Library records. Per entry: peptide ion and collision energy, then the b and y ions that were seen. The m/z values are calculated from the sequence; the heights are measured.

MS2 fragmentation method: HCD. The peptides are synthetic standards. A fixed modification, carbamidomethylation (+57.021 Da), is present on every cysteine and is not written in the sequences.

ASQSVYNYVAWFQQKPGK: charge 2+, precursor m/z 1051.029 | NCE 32
147.113 8 y1
159.076 5 b2
204.134 14 y2
287.135 13 b3
301.187 100 y3
374.167 31 b4
429.282 34 y4
473.235 10 b5
557.341 14 y5
636.299 6 b6
685.399 17 y6
750.342 7 b7
814.915 3 y13++
832.468 38 y7
864.449 2 y14++
907.965 2 y15++
913.405 12 b8
949.465 2 b16++
1012.473 5 b9
1015.510 2 y17++
1018.547 37 y8
1083.510 4 b10
1089.584 57 y9
1188.652 32 y10
1269.590 2 b11
1351.716 17 y11
1416.658 2 b12
1465.759 21 y12
1628.822 29 y13
1727.890 2 y14
1814.922 3 y15

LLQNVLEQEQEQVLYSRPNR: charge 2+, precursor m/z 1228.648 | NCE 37
175.119 49 y1
227.175 41 b2
355.234 43 b3
386.215 100 y3
469.277 51 b4
568.345 49 b5
695.365 34 y11++
759.887 10 y12++
823.916 42 y13++
905.495 18 y7
944.979 10 y15++
994.513 14 y16++
1115.564 49 y18++
1132.622 12 y9

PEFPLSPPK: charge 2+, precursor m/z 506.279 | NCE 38
147.113 6 y1
227.103 58 b2
244.166 33 y2
319.697 4 y6++
341.218 100 y3
374.171 13 b3
393.231 1 y7++
428.250 21 y4
471.224 3 b4
541.334 2 y5
584.308 2 b5
638.387 22 y6
671.340 3 b6
785.456 10 y7
914.498 4 y8

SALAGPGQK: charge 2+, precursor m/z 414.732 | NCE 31
147.113 24 y1
159.076 35 b2
243.637 1 y5++
272.160 21 b3
275.171 5 y2
332.193 4 y3
335.698 5 y7++
343.198 1 b4
429.246 26 y4
486.267 71 y5
557.304 100 y6
670.388 44 y7
741.425 1 y8

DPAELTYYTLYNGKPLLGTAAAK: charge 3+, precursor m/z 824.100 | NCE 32
147.113 15 y1
213.087 47 b2
218.150 15 y2
284.124 74 b3
289.187 10 y3
413.167 69 b4
421.261 3 y9++
461.272 2 y5
513.819 2 y11++
518.293 17 y6
526.251 27 b5
627.298 12 b6
631.377 10 y7
652.372 9 y13++
708.914 9 y14++
744.461 3 y8
759.438 20 y15++
790.362 2 b7
840.970 25 y16++
841.514 100 y9
922.501 19 y17++
969.609 7 y10
973.025 29 y18++
1026.631 24 y11
1029.567 18 y19++
1094.088 8 y20++
1129.607 7 y21++
1140.674 29 y12
1303.737 29 y13
1416.821 9 y14
1517.869 8 y15

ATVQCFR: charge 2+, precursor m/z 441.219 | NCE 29
173.092 68 b2
175.119 12 y1
272.160 8 b3
305.642 6 y4++
322.187 6 y2
355.176 25 y5++
405.700 3 y6++
482.218 39 y3
610.277 100 y4
709.345 98 y5